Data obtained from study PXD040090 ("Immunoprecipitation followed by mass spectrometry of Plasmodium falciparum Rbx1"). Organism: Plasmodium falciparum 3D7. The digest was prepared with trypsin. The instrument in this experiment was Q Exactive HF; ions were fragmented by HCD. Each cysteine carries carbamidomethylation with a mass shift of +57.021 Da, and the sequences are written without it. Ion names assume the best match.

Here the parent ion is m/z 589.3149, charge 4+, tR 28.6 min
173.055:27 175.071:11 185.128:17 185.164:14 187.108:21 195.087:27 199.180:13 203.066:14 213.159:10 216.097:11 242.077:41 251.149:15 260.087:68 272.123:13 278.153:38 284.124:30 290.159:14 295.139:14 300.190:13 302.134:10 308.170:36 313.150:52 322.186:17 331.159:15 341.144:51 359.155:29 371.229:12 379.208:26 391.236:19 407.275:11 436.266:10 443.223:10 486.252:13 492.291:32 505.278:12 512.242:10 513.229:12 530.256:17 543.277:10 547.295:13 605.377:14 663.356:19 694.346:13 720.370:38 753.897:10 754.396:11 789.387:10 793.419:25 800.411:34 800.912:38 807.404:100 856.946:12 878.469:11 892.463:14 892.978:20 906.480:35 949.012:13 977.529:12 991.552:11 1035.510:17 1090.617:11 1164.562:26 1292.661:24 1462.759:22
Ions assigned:
  278.153 y2
  391.236 y3
  505.278 y4
  663.356 y6
  720.370 y7
  807.404 y8
  906.480 y9
  1035.510 y10
  1164.562 y11
  1292.661 y12
  1462.759 y14
  800.411 y15^2
  856.946 y16^2
  892.463 y17^2
  949.012 y18^2
  272.123 b3
  359.155 b4
  789.387 y8-H2O
  341.144 b4-H2O
  331.159 a4
  216.097 int GGT
  242.077 int GDS-H2O
  260.087 int GDS
  284.124 int DSV-H2O
  300.190 int SVI
  302.134 int DSV
  308.170 int IHG
  322.186 int AIH
  371.229 int IKE
  379.208 int AIHG
  436.266 int HGIK
  486.252 int KEEV
  800.912 y15^2 13C
Proposed sequence: VGDSVIAIHGIKEEVSGGTNLMK (99%)
Modifications: none; Elemental formula: C101H172N28O34S; Monoisotopic mass: 2353.2311 Da; Intensity explained: 63%; Bond coverage: 17 of 22; Protein match: Pyruvate kinase (PF3D7_0626800, C6KTA4); Residues: 484-506; Order taken from the database: V1-D3, G10-I11, G18-T19, M22-K23